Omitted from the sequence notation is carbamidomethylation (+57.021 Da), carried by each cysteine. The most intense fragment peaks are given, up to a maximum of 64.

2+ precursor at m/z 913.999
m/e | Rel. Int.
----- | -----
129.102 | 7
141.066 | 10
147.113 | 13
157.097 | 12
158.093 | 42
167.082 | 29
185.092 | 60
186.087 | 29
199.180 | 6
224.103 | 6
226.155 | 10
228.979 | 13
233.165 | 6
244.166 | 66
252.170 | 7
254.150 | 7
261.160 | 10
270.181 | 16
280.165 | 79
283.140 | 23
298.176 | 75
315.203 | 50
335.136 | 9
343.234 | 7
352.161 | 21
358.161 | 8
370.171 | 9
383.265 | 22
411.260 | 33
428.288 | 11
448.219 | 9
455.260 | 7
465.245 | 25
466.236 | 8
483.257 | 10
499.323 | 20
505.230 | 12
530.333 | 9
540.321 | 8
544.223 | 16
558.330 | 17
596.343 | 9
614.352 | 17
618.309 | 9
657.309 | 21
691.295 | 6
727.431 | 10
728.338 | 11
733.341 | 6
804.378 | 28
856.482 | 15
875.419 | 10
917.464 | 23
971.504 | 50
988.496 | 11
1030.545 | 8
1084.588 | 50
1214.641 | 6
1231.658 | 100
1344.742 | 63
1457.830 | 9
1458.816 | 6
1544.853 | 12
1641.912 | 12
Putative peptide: NAPSIIFIDEIDAIAPK
Estimated confidence: firm, 99%
Molecular formula: C84H135N19O26 | Calculated monoisotopic mass: 1825.9826 Da | Share of listed intensity explained: 68%
Peak annotations: 129.102 (y1-H2O); 147.113 (y1); 157.097 (int PS-CO); 158.093 (a2); 167.082 (int PS-H2O); 185.092 (int PS); 186.087 (b2); 226.155 (y2-H2O); 233.165 (int IF-CO); 244.166 (y2); 261.160 (int IF); 283.140 (b3); 298.176 (y3-NH3); 315.203 (y3); 352.161 (b4-H2O); 358.161 (int IDE); 370.171 (b4); 411.260 (y4-NH3); 428.288 (y4); 455.260 (a5); 465.245 (b5-H2O); 466.236 (b5-NH3); 483.257 (b5); 499.323 (y5); 505.230 (int FIDE); 558.330 (int PSIIF); 596.343 (b6); 614.352 (y6); 727.431 (y7); 1084.588 (y10); 1214.641 (y11-NH3); 1231.658 (y11); 1344.742 (y12); 1457.830 (y13); 1544.853 (y14); 1641.912 (y15)

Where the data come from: Experimental condition: organism: Metallosphaera javensis; material: whole cells; treatment: none (host monoculture). Proteolysis was carried out with trypsin. The measurements used Orbitrap Exploris 480 as the mass spectrometer and HCD for fragmentation.